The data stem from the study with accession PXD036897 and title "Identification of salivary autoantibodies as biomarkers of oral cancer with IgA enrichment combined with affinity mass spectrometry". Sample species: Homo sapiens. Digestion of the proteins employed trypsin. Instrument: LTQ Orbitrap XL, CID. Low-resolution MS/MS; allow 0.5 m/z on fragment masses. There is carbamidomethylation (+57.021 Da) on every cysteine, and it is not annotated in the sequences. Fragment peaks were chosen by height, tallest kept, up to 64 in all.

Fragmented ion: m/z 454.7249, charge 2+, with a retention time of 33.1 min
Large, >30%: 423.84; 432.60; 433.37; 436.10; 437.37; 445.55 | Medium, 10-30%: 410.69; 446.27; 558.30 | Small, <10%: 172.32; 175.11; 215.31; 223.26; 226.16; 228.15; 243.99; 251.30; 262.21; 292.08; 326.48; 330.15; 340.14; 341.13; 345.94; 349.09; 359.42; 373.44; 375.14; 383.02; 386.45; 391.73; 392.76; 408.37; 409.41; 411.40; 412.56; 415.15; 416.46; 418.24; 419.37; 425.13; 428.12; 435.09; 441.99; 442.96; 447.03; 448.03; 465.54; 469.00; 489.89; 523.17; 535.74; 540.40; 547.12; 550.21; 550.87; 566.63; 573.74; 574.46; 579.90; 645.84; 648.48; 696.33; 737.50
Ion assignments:
349.09,y3
445.55,precursor-H2O^2
Peptide: SSSGLQSSR
Certainty: moderate